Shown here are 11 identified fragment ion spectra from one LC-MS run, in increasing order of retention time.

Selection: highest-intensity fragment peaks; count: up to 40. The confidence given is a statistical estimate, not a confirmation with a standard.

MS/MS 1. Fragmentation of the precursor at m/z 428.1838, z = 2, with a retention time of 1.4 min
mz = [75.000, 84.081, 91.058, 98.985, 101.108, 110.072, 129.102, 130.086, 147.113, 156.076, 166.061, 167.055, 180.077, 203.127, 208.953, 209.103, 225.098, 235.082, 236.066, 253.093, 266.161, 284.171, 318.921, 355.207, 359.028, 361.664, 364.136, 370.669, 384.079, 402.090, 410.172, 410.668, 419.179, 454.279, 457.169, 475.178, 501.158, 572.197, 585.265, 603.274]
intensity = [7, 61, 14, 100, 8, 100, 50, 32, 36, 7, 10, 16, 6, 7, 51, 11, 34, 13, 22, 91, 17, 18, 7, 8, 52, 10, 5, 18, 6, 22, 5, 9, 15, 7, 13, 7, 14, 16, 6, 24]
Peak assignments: immonium K-NH3 84.081, immonium K 101.108, immonium H 110.072, y1-H2O 129.102, y1-NH3 130.086, y1 147.113, internal-AH 209.103, a2 225.098, b2-H2O 235.082, b2 253.093, y2-H2O 266.161, y2 284.171, y3 355.207, y6^2 370.669, b3-H2O 384.079, b3 402.090, precursor-H2O^2 419.179, y4 454.279, internal-HC[+45.9877]VA 457.169, b4 501.158, b5 572.197, y5 603.274
Proposed sequence: DHC[+45.9877]VAHK
Confidence in the match: 99%
Monoisotopic mass: 854.3527 Da
Bond coverage: 6 of 6
Observed mass: 854.353 Da

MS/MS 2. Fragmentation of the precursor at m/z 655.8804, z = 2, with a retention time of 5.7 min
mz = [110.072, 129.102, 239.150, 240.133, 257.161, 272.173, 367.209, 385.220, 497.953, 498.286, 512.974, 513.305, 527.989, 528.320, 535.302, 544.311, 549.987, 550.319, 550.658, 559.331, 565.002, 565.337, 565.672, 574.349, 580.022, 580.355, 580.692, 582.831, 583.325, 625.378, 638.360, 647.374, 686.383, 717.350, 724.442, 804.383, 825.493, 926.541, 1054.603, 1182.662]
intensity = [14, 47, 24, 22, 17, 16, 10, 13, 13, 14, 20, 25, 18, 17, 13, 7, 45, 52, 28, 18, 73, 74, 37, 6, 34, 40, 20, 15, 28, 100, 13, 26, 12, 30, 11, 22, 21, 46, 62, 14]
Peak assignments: b2-H2O 239.150, b2-NH3 240.133, b2 257.161, y2 272.173, b3-H2O 367.209, b3 385.220, y4 528.320, y10-H2O^2 582.831, y10-NH3^2 583.325, y5 625.378, precursor-NH3^2 647.374, b6 686.383, y6 724.442, y7 825.493, y8 926.541, y9 1054.603, y10 1182.662
Proposed sequence: KQQTTVPQKPR
Confidence in the match: 99%
Monoisotopic mass: 1309.7466 Da
Bond coverage: 8 of 10
Observed mass: 1309.746 Da

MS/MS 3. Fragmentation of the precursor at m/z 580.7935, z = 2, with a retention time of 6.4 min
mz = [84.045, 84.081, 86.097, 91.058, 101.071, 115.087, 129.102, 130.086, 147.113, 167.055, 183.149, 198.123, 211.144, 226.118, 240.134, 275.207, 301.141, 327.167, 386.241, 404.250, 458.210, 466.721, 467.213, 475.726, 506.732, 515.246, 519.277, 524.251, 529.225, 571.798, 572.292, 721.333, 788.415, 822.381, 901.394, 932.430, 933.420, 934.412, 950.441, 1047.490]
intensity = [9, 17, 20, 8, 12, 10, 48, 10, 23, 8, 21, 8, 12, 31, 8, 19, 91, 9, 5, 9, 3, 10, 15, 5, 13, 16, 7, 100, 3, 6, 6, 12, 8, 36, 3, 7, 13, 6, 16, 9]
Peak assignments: immonium E-H2O 84.045, immonium K-NH3 84.081, immonium L/I 86.097, immonium Q 101.071, y1-H2O 129.102, y1-NH3 130.086, y1 147.113, a2 183.149, internal-PQ-CO 198.123, b2 211.144, internal-PQ 226.118, y2 275.207, internal-PQT 327.167, y3-H2O 386.241, y3 404.250, y8-H2O^2 466.721, y8-NH3^2 467.213, y8^2 475.726, y9-H2O^2 515.246, y4 519.277, y9^2 524.251, internal-PQTSD 529.225, y6 721.333, y7 822.381, y8-H2O 932.430, y8-NH3 933.420, y8 950.441, y9 1047.490
Proposed sequence: LPQTSDDEKK
Confidence in the match: 99%
Monoisotopic mass: 1159.5721 Da
Bond coverage: 8 of 9
Observed mass: 1159.572 Da

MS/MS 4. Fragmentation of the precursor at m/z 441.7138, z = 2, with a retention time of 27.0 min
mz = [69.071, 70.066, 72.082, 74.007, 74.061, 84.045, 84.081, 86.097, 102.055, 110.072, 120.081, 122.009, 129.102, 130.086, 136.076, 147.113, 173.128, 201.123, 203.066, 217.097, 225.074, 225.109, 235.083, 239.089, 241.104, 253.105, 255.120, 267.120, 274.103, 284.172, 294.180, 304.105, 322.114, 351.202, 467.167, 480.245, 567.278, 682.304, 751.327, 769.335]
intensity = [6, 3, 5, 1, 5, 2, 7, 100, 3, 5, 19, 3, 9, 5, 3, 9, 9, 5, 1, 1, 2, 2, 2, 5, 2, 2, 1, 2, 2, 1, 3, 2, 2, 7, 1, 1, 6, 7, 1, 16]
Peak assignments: immonium E-H2O 84.045, immonium K-NH3 84.081, immonium L/I 86.097, immonium E 102.055, immonium F 120.081, y1-H2O 129.102, y1-NH3 130.086, y1 147.113, a2 173.128, b2 201.123, internal-SD 203.066, internal-SEG 274.103, y2 294.180, y3 351.202, y4 480.245, y5 567.278, y6 682.304, y7-H2O 751.327, y7 769.335
Proposed sequence: ISDSEGFK
Confidence in the match: 99%
Monoisotopic mass: 881.4131 Da
Bond coverage: 7 of 7
Observed mass: 881.413 Da

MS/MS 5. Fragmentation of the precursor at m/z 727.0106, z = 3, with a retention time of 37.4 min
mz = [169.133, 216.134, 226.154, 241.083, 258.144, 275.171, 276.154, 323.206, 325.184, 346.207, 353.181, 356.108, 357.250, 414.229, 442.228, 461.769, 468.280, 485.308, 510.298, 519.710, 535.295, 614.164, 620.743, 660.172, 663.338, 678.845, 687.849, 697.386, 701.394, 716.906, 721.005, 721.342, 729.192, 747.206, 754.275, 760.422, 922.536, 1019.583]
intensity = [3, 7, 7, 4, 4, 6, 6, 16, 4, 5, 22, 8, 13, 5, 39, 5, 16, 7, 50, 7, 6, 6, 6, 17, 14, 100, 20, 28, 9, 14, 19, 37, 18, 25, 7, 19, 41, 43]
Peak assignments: internal-SK 216.134, internal-KP 226.154, b2-H2O 241.083, internal-KPP 323.206, b3-H2O 356.108, y3 357.250, y8^2 461.769, y4-NH3 468.280, y4 485.308, y9^2 510.298, b11-NH3^2 620.743, b5 660.172, y6 697.386, y13^2 716.906, precursor-H2O^3 721.005, precursor-NH3^3 721.342, b6-H2O 729.192, b6 747.206, y14^2 760.422, y8 922.536, y9 1019.583
Proposed sequence: EEDC[+45.9877]HSPTSKPPKPDQPLK
Confidence in the match: 90%
Monoisotopic mass: 2178.0085 Da
Bond coverage: 7 of 18
Observed mass: 2178.010 Da

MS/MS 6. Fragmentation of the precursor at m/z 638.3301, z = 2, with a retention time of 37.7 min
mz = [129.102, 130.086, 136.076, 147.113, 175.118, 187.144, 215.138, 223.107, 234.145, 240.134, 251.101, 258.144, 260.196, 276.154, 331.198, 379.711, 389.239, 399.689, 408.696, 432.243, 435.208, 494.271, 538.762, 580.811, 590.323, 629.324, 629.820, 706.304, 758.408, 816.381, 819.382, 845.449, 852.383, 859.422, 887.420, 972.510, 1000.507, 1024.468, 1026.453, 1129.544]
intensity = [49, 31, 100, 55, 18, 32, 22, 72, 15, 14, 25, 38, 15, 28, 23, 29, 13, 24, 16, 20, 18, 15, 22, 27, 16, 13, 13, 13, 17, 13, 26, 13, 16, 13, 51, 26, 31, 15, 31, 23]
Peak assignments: y1-H2O 129.102, y1-NH3 130.086, y1 147.113, y2-H2O 258.144, y2 276.154, y3 389.239, b7-H2O^2 399.689, b7^2 408.696, b8-H2O^2 435.208, y10^2 580.811, precursor-H2O^2 629.324, precursor-NH3^2 629.820, b7 816.381, a8 859.422, b8 887.420, a9 972.510, b9 1000.507, b10 1129.544
Proposed sequence: DRDSQITAIEK
Confidence in the match: 99%
Monoisotopic mass: 1274.6466 Da
Bond coverage: 5 of 10
Observed mass: 1274.646 Da

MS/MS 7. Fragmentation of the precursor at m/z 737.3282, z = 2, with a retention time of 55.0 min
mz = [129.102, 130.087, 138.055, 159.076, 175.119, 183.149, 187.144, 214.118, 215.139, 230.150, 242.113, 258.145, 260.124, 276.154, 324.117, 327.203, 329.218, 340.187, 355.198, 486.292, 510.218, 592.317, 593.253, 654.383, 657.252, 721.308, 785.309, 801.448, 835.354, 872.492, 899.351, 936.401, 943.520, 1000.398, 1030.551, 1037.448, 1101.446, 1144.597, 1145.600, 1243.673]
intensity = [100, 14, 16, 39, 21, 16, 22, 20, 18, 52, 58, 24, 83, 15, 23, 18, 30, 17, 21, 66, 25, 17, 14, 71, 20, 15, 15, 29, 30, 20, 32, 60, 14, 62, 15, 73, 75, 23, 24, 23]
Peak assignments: b2 159.076, y1 175.119, b3-H2O 242.113, b3 260.124, y2 324.117, b4-H2O 355.198, y4 510.218, y5-CH4SO 593.253, y5 657.252, y6-CH4SO 721.308, y6 785.309, y7-CH4SO 835.354, y7 899.351, y8-CH4SO 936.401, y8 1000.398, y9-CH4SO 1037.448, y9 1101.446
Proposed sequence: TGTLTTNQM[+15.9949]SVC[+45.9877]R
Confidence in the match: 99%
Monoisotopic mass: 1472.6422 Da
Bond coverage: 10 of 12
Observed mass: 1472.642 Da

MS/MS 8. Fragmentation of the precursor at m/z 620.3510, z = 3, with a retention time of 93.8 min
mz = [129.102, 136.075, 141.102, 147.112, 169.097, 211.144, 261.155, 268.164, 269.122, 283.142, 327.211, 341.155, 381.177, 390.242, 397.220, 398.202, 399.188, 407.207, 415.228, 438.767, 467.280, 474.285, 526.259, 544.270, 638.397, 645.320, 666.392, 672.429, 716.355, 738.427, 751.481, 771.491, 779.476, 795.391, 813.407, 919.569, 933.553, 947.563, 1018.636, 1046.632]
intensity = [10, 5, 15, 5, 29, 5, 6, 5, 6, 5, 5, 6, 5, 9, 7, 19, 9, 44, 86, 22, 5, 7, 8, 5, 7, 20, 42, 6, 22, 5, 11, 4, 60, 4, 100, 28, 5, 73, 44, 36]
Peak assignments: y1-H2O 129.102, internal-PA-CO 141.102, y1 147.112, internal-PA 169.097, internal-PL 211.144, y2 261.155, internal-PAV 268.164, internal-PGN 269.122, b3 327.211, b7^2 390.242, y4-H2O 397.220, y4-NH3 398.202, internal-PATE 399.188, y8^2 407.207, y4 415.228, b8^2 438.767, b9^2 474.285, y5-H2O 526.259, y5 544.270, a6 638.397, y6 645.320, b6 666.392, y7 716.355, a7 751.481, b7 779.476, y8-H2O 795.391, y8 813.407, a9 919.569, b9 947.563, a10 1018.636, b10 1046.632
Proposed sequence: GLRPLELPAVPATEPGNK
Confidence in the match: 99%
Monoisotopic mass: 1858.0312 Da
Bond coverage: 12 of 17
Observed mass: 1858.031 Da

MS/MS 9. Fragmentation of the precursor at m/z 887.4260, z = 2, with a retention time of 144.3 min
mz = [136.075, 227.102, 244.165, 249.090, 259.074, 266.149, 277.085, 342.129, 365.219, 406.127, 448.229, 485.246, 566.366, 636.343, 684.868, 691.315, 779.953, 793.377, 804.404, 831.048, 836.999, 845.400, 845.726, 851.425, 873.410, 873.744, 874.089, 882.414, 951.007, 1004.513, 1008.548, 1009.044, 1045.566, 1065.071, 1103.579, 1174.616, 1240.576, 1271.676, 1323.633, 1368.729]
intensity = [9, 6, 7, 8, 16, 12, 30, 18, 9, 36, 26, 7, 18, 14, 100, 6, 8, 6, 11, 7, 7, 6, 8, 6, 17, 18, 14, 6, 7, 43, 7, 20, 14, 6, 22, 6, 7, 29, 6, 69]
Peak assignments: internal-EP 227.102, a2 249.090, b2-H2O 259.074, internal-PPA 266.149, b2 277.085, b3-CH4SO 342.129, internal-PPAV 365.219, b3 406.127, y3 448.229, y11^2 636.343, y12^2 684.868, y5 691.315, b8-CH4SO 793.377, y6 804.404, y8 1004.513, y9 1103.579, y10 1174.616, y11 1271.676, y12 1368.729
Proposed sequence: M[+15.9949]EEPPAVSLLQDWSR
Confidence in the match: 99%
Monoisotopic mass: 1772.8403 Da
Bond coverage: 9 of 14
Observed mass: 1772.837 Da

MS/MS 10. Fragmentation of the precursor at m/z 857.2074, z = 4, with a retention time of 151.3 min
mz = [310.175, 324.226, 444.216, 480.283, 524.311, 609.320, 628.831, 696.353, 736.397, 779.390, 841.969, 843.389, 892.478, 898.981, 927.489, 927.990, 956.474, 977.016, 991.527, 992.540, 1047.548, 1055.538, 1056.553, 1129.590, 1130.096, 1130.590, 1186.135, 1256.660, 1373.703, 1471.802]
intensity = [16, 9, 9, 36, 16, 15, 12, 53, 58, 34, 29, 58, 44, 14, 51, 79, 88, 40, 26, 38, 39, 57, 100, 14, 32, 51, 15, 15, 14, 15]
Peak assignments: y2 310.175, internal-PII 324.226, y4 480.283, y5 609.320, y6 696.353, b14^2 736.397, y7-CH4SO 779.390, y7 843.389, y8-CH4SO 892.478, b17^2 898.981, b18^2 927.489, b18^2 isotope 927.990, y8 956.474, b19^2 977.016, b21-NH3^2 1047.548, y9 1055.538, b22^2 1129.590, b22^2 isotope 1130.096, b22^2 2nd isotope 1130.590, b23^2 1186.135, b14 1471.802
Proposed sequence: SKPIIAEPEIHGAQPLDGVTGFLVLM[+15.9949]SEGLYK
Confidence in the match: 90%
Monoisotopic mass: 3424.7952 Da
Bond coverage: 12 of 31
Observed mass: 3424.800 Da

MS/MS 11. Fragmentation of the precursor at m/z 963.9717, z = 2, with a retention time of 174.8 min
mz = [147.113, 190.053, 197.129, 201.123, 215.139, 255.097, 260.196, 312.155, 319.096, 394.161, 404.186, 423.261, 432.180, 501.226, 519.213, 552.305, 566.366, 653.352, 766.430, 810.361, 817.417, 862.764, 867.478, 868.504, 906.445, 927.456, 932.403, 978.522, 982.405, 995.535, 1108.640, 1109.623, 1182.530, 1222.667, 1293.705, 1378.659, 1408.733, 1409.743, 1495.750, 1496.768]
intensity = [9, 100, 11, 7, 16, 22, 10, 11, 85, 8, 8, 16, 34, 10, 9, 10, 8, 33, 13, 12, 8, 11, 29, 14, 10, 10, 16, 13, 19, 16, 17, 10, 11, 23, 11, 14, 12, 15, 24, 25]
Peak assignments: y1 147.113, b1 190.053, internal-TL-H2O 197.129, internal-LS 201.123, internal-TL 215.139, b2-CH4SO 255.097, y2 260.196, b2 319.096, internal-TEY 394.161, a3 404.186, y3 423.261, b3 432.180, b4 519.213, y4 552.305, y5 653.352, y6 766.430, y7 867.478, b8 932.403, y8-NH3 978.522, y8 995.535, y10 1222.667, y11 1293.705, y12 1408.733, y12 isotope 1409.743
Proposed sequence: [+42.0106]-M[+15.9949]ELSDANLQTLTEYLK
Confidence in the match: 99%
Monoisotopic mass: 1925.9292 Da
Bond coverage: 14 of 15
Observed mass: 1925.929 Da

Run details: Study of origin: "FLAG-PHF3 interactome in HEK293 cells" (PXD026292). The sample derives from Homo sapiens. Enzymatic digestion was performed using trypsin. Acquisition: HCD on Q Exactive.